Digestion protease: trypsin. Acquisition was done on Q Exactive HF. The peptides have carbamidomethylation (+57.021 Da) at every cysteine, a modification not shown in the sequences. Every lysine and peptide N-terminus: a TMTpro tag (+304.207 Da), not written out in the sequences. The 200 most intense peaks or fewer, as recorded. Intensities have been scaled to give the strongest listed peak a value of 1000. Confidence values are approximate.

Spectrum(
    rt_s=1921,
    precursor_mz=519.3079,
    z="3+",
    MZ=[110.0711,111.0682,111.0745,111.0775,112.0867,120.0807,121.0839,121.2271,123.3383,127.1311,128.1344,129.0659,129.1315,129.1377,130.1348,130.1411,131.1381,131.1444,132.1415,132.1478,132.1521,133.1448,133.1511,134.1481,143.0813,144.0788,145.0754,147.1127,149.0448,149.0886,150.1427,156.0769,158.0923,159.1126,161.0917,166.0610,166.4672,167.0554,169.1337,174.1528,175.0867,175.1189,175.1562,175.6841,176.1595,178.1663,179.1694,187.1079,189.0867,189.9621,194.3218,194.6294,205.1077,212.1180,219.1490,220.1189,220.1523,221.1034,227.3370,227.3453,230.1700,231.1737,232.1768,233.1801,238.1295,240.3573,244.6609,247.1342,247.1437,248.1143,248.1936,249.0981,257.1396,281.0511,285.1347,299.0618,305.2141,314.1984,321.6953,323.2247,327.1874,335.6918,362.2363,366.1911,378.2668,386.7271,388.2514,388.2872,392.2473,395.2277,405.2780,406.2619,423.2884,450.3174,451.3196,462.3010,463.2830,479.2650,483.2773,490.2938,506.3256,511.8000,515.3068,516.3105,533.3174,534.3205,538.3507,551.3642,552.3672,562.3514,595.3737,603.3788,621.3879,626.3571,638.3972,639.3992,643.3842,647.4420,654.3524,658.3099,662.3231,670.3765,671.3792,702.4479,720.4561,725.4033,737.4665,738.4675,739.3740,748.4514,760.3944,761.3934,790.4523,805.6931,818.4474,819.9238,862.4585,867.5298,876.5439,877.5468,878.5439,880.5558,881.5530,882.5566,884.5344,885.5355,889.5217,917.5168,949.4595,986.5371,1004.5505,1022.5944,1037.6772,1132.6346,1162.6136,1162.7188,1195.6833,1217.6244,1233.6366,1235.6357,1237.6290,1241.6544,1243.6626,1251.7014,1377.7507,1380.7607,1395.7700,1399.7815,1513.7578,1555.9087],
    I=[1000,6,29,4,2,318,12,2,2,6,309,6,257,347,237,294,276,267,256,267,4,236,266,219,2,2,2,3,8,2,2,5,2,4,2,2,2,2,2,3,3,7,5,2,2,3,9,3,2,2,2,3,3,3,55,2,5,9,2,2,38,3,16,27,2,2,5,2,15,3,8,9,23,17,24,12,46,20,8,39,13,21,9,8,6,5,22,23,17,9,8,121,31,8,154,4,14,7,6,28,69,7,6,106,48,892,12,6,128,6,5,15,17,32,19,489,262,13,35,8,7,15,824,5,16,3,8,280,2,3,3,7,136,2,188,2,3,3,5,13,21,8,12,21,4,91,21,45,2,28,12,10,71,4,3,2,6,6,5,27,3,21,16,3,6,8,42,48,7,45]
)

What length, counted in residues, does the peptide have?
It has 8 residues.

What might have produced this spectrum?
TQHFVSTK
Confidence: secure
Lower-ranked matches: none

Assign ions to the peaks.
ion	m/z
imm(H)	110.0711
imm(H)+i	111.0745
imm(F)	120.0807
imm(F)+i	121.0839
reporter ion	127.1311
reporter ion	128.1344
reporter ion	129.1315
reporter ion	129.1377
reporter ion	130.1348
reporter ion	130.1411
reporter ion	131.1381
reporter ion	131.1444
reporter ion	132.1415
reporter ion	132.1478
reporter ion	132.1521
reporter ion	133.1448
reporter ion	133.1511
reporter ion	134.1481
internal-VS-CO	159.1126
internal-ST-CO	161.0917
internal-VS	187.1079
internal-ST	189.0867
internal-FV-CO	219.1490
internal-FV-CO+i	220.1523
internal-FV	247.1437
internal-HF-CO	257.1396
internal-HF	285.1347
intact tag	305.2141
b3-H2O²⁺	327.1874
a1	378.2668
b1	406.2619
y1	451.3196
a2	506.3256
y6²⁺	511.8000
b2-H2O	516.3105
b2	534.3205
y2	552.3672
y3-H2O	621.3879
y3	639.3992
a3	643.3842
b3-NH3	654.3524
b3	671.3792
y4-H2O	720.4561
y4	738.4675
a4	790.4523
b4	818.4474
y5-H2O	867.5298
y5	885.5355
a5	889.5217
b5	917.5168
b6-H2O	986.5371
b6	1004.5505
y6	1022.5944
y7-H2O	1132.6346
precursor	1555.9087

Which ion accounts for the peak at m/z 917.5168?
Peak m/z 917.5168 -> b5: the first 5 residues (TQHFV), charge 1+.

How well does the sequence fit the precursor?
The calculated m/z comes out at 519.3078, for an error of +0.2 ppm.

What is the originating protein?
Tissue alpha-L-fucosidase (Fuca1, P17164), residues 199 to 206.